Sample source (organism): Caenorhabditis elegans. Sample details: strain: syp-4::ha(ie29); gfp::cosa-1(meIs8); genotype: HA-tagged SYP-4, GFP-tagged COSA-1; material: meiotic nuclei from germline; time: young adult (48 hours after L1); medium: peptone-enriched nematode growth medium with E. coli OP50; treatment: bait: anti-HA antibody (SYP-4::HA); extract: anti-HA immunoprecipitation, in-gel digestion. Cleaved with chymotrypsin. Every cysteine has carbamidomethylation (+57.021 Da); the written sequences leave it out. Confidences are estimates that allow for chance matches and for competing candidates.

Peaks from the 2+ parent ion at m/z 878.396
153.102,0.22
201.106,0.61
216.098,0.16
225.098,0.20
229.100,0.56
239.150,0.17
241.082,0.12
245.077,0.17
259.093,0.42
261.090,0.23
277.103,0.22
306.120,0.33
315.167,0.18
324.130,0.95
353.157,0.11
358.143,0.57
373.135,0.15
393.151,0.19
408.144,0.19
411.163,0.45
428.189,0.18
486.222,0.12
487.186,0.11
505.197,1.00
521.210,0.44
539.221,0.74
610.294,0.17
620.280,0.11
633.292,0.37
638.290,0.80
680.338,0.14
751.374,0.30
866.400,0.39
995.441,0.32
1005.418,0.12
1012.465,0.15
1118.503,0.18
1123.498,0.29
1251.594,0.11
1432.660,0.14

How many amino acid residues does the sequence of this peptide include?
15 amino acid residues.

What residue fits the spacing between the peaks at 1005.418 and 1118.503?
That is a gap of 113.085, so it matches leucine or isoleucine (L/I) (residue mass 113.084).

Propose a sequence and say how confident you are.
DAHSQVLDEQKPMEE
Chance of being right: 99%

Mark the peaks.
201.106 (internal-PM-CO) | 216.098 (internal-SQ) | 225.098 (internal-HS) | 229.100 (internal-PM) | 245.077 (internal-DE) | 259.093 (y2-H2O) | 261.090 (internal-ME) | 277.103 (y2) | 306.120 (b3-H2O) | 315.167 (internal-SQV) | 324.130 (b3) | 353.157 (internal-HSQ) | 358.143 (internal-PME) | 373.135 (internal-DEQ) | 393.151 (b4-H2O) | 408.144 (y3) | 411.163 (b4) | 486.222 (internal-LDEQ) | 487.186 (y4-H2O) | 505.197 (y4) | 521.210 (b5-H2O) | 539.221 (b5) | 610.294 (a6) | 620.280 (b6-H2O) | 633.292 (y5) | 638.290 (b6) | 751.374 (b7) | 866.400 (b8) | 995.441 (b9) | 1005.418 (y8) | 1118.503 (y9) | 1123.498 (b10) | 1251.594 (b11) | 1432.660 (y12)

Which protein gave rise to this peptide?
Glutamate dehydrogenase (gdh-1, Q23621), residues 23 to 37.

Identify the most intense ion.
The ion observed at m/z 505.197 is y4. It represents the last 4 residues (PMEE), charge 1+.